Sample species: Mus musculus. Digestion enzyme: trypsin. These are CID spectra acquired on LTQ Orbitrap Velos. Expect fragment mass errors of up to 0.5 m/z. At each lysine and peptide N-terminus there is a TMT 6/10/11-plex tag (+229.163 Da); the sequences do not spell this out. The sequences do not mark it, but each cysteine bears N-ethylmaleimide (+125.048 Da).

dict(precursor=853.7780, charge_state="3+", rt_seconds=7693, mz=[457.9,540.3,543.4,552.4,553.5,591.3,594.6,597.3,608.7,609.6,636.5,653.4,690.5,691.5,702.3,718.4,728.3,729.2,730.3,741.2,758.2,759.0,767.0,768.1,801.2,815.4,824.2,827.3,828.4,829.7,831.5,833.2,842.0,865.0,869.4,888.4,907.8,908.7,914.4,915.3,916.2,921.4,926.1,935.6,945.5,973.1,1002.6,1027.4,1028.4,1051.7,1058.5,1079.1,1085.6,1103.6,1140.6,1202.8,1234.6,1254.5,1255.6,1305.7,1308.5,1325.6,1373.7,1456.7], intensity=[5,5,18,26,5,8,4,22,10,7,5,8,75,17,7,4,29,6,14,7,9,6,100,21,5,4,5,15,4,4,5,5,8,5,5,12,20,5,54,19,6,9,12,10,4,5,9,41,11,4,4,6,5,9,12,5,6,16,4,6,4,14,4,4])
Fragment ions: 540.3 -> y3 +HCR; 597.3 -> y4 +G; 728.3 -> y5 +M; 827.3 -> y6 +V; 914.4 -> y7 +S; 1027.4 -> y8 +I; 1140.6 -> y9 +L; 1254.5 -> y10 +N; 1325.6 -> y11 +A; 1456.7 -> y12 +M; 935.6 -> y16^2; 1058.5 -> y18^2 +FV; 591.3 -> b3 +TLF; 690.5 -> b4 +V; 888.4 -> b6 +PT; 1002.6 -> b7 +N; 1103.6 -> b8 +T; 1234.6 -> b9 +M; 1305.7 -> b10 +A; 653.4 -> b10^2; 767.0 -> b12^2 +NL; 1079.1 -> b18^2; 1085.6 -> b8-H2O; 758.2 -> b12-H2O^2; 973.1 -> b16-H2O^2; 691.5 -> b4+i; 729.2 -> y5+i; 828.4 -> y6+i; 915.3 -> y7+i; 1028.4 -> y8+i; 1255.6 -> y10+i
Peptide call: TLFVPTNTMANLISVMGHCR
Chance of being right: 99%
Mods: only the fixed ones
Calculated monoisotopic mass: 2558.3010 Da
Precursor mass error: +4.3 ppm
Matched intensity: 68%
Bond coverage: 16 of 19
From protein: L-threonine aldolase (Tha1, Q6XPS7)
Protein's organism: Mus musculus
Observed mass: 2558.312 Da
Order taken from the database: T1-L2, P5-T6, C19-R20